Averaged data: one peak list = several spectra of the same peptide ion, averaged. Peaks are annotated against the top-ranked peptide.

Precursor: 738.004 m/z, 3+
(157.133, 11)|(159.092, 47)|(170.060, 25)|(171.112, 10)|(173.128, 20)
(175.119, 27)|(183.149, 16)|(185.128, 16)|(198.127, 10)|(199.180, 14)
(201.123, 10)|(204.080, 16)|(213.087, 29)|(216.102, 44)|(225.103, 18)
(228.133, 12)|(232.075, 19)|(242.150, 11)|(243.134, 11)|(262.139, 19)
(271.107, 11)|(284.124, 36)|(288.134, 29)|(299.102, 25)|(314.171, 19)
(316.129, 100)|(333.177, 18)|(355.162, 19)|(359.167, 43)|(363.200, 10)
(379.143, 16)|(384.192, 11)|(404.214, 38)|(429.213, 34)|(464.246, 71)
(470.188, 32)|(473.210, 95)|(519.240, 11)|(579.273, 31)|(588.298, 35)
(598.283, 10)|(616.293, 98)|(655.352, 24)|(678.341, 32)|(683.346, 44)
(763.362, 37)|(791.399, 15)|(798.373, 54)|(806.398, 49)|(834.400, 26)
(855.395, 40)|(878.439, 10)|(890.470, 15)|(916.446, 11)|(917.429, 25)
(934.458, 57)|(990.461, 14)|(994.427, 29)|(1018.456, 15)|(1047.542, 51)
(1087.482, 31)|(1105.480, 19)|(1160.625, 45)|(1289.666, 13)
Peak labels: y2 +DK = 262.139, y3 +A = 333.177, y4 +A = 404.214, y5 +D = 519.240, y6 +P = 616.293, y7 +F = 763.362, y8 +A = 834.400, y9 +C(+57.02) = 994.427, b3 +RSD = 359.167, b4 +N = 473.210, b6 +PL = 683.346, b7 +N(+0.98) = 798.373, b8 +G = 855.395, b9 +Y = 1018.456, b10 +S = 1105.480, y6-H2O = 598.283, b10-H2O = 1087.482, a6 = 655.352, a9 = 990.461, int PDA = 284.124, int PDAA = 355.162, int C(+57.02)AF = 379.143, int PDAAD = 470.188
Candidate peptides: {"RSDNPLN(+0.98)GYSIC(+57.02)AFPDAADK": 0.99}
Mods: deamidation on N7 and carbamidomethylation on C12; Formula: C94H142N26O34S; Order not fixed by the main ion series: R1-D3, P5-L6, D19-K20

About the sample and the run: Organism: Escherichia coli. Fragmentation technique: HCD.